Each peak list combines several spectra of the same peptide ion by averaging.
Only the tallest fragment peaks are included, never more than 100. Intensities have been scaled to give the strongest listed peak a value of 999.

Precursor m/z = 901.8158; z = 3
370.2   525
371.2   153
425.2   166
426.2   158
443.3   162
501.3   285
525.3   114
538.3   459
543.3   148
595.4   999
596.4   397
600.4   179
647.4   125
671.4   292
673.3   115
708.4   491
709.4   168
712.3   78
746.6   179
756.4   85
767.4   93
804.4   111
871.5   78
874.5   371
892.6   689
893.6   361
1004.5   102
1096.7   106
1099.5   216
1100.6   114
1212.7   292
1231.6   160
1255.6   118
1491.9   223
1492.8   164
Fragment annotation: 425.2 is b4-NH3, 538.3 is b5-H2O, 671.4 is b6, 708.4 is y8, 709.4 is y8+i, 746.6 is y16(2+), 756.4 is a7, 767.4 is b7-NH3, 871.5 is b8, 874.5 is y10-H2O, 892.6 is y10, 893.6 is y10+i, 1099.5 is b10, 1100.6 is b10+i, 1212.7 is b11, 1491.9 is y16, 1492.8 is y16+i
Proposed peptides: {"TQVLNDISLDIPSGQMVALL[Label:13C(6)]GPSGSGK": "60%"}

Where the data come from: Organism of origin: Escherichia coli. Fragmentation method: HCD. Fragments were measured at unit resolution, so match them within 0.5 m/z.